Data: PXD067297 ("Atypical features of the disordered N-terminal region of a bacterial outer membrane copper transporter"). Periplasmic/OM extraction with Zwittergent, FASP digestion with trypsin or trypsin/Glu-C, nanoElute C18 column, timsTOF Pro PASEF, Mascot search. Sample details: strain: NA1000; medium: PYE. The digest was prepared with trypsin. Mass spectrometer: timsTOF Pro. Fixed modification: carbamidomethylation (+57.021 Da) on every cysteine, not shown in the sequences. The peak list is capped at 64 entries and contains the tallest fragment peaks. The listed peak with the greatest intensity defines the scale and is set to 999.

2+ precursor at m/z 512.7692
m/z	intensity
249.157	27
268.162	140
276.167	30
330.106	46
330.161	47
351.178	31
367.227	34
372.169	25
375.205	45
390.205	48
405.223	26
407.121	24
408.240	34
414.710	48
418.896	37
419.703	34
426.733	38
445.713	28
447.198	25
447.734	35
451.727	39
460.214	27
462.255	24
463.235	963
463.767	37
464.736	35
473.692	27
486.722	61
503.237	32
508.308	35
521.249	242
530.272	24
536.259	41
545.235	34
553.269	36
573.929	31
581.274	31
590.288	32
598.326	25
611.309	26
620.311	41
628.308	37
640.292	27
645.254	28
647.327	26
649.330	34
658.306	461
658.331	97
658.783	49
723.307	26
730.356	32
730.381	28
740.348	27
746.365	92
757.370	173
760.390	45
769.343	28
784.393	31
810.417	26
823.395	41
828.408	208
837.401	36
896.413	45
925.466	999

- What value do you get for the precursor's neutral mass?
  1023.524 Da = 2 × (m/z − 1.00728).

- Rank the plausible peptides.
  VPAVHMNTR (prob. 0.99)

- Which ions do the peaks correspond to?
  - b3, 268.162
- y2, 276.167
- b4, 367.227
- y3, 390.205
- internal PAVH, 405.223
- y7^2+, 414.710
- y8^2+, 463.235
- y4-H2O, 503.237
- y4, 521.249
- internal PAVHM, 536.259
- y5-H2O, 640.292
- y5, 658.306
- y6-NH3, 740.348
- y6, 757.370
- y7-H2O, 810.417
- y7, 828.408
- y8, 925.466